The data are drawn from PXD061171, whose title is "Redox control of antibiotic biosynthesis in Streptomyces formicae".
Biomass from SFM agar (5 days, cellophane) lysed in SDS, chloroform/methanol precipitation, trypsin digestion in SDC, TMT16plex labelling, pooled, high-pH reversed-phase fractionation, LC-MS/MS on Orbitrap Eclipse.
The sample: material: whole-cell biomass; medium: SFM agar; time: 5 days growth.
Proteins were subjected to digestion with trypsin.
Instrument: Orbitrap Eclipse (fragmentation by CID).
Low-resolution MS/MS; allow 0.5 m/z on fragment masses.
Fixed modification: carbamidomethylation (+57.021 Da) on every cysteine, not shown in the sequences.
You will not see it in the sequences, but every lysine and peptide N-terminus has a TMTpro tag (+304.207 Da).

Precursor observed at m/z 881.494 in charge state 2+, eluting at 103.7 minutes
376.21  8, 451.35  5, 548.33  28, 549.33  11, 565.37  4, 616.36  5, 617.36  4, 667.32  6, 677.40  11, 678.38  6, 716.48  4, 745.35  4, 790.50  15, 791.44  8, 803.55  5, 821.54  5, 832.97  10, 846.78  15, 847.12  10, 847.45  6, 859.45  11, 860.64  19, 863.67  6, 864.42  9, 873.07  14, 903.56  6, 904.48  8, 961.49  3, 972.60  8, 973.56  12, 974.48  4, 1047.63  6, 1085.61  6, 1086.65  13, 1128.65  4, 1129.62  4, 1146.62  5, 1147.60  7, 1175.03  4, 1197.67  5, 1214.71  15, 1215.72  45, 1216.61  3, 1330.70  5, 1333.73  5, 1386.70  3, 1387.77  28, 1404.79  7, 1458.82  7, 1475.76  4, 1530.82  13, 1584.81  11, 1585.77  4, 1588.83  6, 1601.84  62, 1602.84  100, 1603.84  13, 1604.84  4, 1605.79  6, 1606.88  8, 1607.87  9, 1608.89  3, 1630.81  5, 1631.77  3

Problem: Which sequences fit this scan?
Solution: {"AGDEILGSVWAALR": "99%"}

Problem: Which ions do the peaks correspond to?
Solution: 616.36 (y5), 859.45 (y8), 972.60 (y9), 1085.61 (y10), 1214.71 (y11), 376.21 (b1), 548.33 (b3), 677.40 (b4), 790.50 (b5), 903.56 (b6), 1047.63 (b8), 1146.62 (b9), 1197.67 (y11-17), 1128.65 (b9-18), 1129.62 (b9-17), 549.33 (b3 iso1), 678.38 (b4 iso1), 791.44 (b5 iso1)

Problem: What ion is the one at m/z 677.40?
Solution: Assignment for m/z 677.40: b4, i.e. the first 4 residues (AGDE), charge 1+.

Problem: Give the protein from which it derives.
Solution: Putative DNA-binding protein (KY5_7737, A0A291QMU8), residues 237 to 250.

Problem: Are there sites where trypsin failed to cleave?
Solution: The peptide contains none.